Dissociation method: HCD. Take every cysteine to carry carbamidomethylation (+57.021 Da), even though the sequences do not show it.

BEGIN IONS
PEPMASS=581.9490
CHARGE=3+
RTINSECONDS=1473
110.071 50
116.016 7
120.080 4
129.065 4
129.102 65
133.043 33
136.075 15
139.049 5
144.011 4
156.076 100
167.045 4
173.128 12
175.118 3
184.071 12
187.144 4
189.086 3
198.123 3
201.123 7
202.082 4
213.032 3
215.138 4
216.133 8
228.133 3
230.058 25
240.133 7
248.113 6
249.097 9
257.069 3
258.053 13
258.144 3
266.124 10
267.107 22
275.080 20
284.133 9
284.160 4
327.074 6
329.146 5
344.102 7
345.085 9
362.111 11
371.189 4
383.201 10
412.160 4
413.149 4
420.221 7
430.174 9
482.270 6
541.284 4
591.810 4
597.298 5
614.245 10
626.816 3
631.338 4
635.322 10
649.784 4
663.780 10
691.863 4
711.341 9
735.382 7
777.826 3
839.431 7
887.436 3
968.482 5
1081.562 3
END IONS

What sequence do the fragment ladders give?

The precursor appears at m/z 581.9490 with charge 3+; its neutral mass is 1742.825 Da.

The y ladder begins at 19.018 (water plus a proton) and is read from the C-terminus:
y1 156.076: +137.058 = H
y2 284.133: +128.057 = Q
y3 383.201: +99.068 = V
y4 482.270: +99.069 = V
y5 597.298: +115.028 = D
y6 711.341: +114.043 = N
y7 839.431: +128.090 = K
y8 968.482: +129.051 = E
y9 1081.562: +113.080 = L/I
End of the y ladder to MH+: 662.27 = an unassigned stretch

b series, N-terminal residue first, counted from a proton (1.007):
b2 275.080: +274.073 = maybe C(+57.02) + N; order not shown
b3 362.111: +87.031 = S

From b 362.111, y 1081.562 and the neutral mass: 301.17 = an unassigned stretch

Partial sequence: (274.073 Da)S(301.17 Da)LEKNDVVQH. Each L may be isoleucine.

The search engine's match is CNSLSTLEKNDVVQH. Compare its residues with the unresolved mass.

The gap of 274.073 is C(cam)N, calculated 274.074.
The gap of 301.17 is LST, calculated 301.164.
The whole peptide comes to 1742.826 Da, against 1742.825 measured.

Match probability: 0.99
Interpreted peaks:
* 156.076 = y1
* 110.071 = imm. H
* 133.043 = a1
* 267.107 = y2-NH3
* 275.080 = b2
* 258.053 = b2-NH3
* 184.071 = internal-NS-H2O
* 173.128 = internal-SL-CO
* 362.111 = b3
* 383.201 = y3
* 635.322 = y11(2+)
* 266.124 = y2-H2O
* 711.341 = y6
* 284.133 = y2
* 345.085 = b3-NH3
* 201.123 = internal-SL
* 240.133 = internal-EK-H2O
* 839.431 = y7
* 735.382 = y13(2+)
* 344.102 = b3-H2O
* 420.221 = y7(2+)
* 482.270 = y4
* 968.482 = y8
* 329.146 = internal-NDV
* 597.298 = y5
* 541.284 = y9(2+)
* 591.810 = y10(2+)
* 215.138 = internal-TL
* 202.082 = internal-NS
* 187.144 = internal-TL-CO
* 691.863 = y12(2+)
* 1081.562 = y9
* 189.086 = internal-ST
* 626.816 = y11-NH3(2+)
* 257.069 = b2-H2O
* 228.133 = internal-VQ
* 258.144 = internal-EK